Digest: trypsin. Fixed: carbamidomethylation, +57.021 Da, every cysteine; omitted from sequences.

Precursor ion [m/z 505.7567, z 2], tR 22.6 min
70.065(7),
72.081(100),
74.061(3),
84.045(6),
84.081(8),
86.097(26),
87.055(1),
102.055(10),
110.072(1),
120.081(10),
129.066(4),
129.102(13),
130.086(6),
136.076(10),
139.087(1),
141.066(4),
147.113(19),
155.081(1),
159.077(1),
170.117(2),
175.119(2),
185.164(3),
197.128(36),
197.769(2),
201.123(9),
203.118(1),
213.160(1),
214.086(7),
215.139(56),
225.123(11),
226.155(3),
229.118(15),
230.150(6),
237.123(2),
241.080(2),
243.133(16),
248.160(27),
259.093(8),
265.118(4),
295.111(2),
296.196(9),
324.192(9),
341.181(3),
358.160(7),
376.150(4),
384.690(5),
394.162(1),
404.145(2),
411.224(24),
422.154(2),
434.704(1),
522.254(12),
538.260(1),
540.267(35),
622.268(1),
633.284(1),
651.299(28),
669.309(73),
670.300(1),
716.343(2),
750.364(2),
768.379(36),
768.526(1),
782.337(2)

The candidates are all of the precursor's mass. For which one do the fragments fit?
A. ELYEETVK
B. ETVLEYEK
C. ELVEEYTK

Chosen: C (ELVEEYTK). Count of matched b and y ions: 4 for A, 2 for B and 8 for C.

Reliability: firm
Annotated peaks: V immonium at 72.08, T immonium at 74.06, E-H2O immonium at 84.05, K-NH3 immonium at 84.08, L/I immonium at 86.10, a1 at 102.06, y1-H2O at 129.10, y1-NH3 at 130.09, Y immonium at 136.08, y1 at 147.11, internal-LV-CO at 185.16, internal-VE-CO at 201.12, internal-LV at 213.16, a2 at 215.14, b2-H2O at 225.12, internal-VE at 229.12, y2-H2O at 230.15, internal-YT-CO at 237.12, internal-EE-H2O at 241.08, b2 at 243.13, y2 at 248.16, internal-EE at 259.09, internal-YT at 265.12, b3-H2O at 324.19, internal-VEE at 358.16, internal-EYT-H2O at 376.15, y6 2+ at 384.69, internal-EYT at 394.16, internal-EEY-H2O at 404.15, y3 at 411.22, internal-EEY at 422.15, y4-H2O at 522.25, y4 at 540.27, y5-H2O at 651.30, y5 at 669.31, y6-H2O at 750.36, y6 at 768.38